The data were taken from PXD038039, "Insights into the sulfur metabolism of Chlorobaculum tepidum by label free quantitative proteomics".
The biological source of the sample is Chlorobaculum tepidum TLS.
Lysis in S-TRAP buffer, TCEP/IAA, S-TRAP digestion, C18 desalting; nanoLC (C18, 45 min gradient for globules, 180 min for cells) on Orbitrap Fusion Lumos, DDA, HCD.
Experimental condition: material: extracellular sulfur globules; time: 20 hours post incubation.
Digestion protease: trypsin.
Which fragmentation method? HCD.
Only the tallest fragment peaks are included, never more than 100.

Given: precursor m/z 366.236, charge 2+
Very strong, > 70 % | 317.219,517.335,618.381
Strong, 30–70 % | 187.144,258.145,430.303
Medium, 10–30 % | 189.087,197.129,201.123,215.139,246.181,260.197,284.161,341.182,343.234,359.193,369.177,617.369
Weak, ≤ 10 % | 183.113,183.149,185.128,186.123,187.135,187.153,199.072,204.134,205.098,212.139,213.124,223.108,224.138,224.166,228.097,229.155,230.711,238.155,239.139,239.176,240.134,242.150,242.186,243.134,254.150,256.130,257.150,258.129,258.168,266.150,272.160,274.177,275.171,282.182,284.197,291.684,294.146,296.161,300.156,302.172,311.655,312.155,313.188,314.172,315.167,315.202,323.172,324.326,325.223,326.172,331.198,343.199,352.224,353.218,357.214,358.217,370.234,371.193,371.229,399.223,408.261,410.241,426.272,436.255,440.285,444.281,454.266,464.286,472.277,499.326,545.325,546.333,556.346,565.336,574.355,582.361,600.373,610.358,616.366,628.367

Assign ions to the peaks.
260.197 [y_2] | 317.219 [y_3] | 430.303 [y_4] | 517.335 [y_5] | 618.381 [y_6] | 215.139 [b_2] | 302.172 [b_3] | 472.277 [b_5] | 242.186 [y_2-H2O] | 499.326 [y_5-H2O] | 600.373 [y_6-H2O] | 197.129 [b_2-H2O] | 284.161 [b_3-H2O] | 454.266 [b_5-H2O] | 187.144 [a_2] | 274.177 [a_3] | 444.281 [a_5] | 183.113 [int SI-H2O] | 189.087 [int TS] | 201.123 [int SI] | 240.134 [int SIG-H2O] | 258.145 [int SIG] | 284.197 [int IGL] | 359.193 [int TSIG] | 371.229 [int SIGL]

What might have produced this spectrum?
LTSIGLK
P(correct): 98%